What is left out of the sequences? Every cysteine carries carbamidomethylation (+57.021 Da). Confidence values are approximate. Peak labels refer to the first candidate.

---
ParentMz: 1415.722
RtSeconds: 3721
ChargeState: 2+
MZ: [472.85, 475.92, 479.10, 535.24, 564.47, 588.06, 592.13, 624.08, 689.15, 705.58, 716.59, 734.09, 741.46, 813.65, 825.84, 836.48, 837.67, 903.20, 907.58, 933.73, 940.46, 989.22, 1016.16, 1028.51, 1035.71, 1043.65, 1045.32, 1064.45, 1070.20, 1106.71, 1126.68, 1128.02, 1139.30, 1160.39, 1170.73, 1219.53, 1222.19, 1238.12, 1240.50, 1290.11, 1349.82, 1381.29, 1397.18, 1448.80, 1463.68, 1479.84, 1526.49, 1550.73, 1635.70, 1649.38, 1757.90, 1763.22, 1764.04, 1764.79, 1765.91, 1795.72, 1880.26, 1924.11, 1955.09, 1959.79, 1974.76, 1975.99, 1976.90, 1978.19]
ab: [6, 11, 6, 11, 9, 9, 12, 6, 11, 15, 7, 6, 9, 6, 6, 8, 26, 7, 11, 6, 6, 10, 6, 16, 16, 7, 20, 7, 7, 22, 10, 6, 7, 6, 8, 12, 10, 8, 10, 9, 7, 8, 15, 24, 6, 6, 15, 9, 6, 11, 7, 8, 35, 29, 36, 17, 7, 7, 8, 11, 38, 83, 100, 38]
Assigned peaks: y(4) = 564.47 | y(7) = 907.58 | y(8) = 1035.71 | y(9) = 1106.71 | y(10) = 1219.53 | y(13) = 1550.73 | y(16)^2 = 940.46 | y(17) = 1976.90 | y(17)^2 = 989.22 | y(18)^2 = 1045.32 | y(20)^2 = 1170.73 | b(6) = 741.46 | b(16) = 1795.72 | y(17)-NH3 = 1959.79 | b(7)-H2O = 836.48
Likeliest peptide: FETLSYLPDLTDSELAKEVDYLIR
Reliability: high
Calculated mass: 2829.4324 Da; Matched intensity: 29%

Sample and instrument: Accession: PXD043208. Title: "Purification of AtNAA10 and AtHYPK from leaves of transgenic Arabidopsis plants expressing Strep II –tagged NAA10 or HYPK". The origin of the sample is Arabidopsis thaliana. Experimental condition: material: leaf; time: 6 weeks after germination; medium: soil, short-day; extract: Strep-Tactin XT affinity pull-down eluate. The proteins had been digested by trypsin. Run on Q Exactive HF, fragmented with CID. MS2 resolution: low (0.5 m/z tolerance).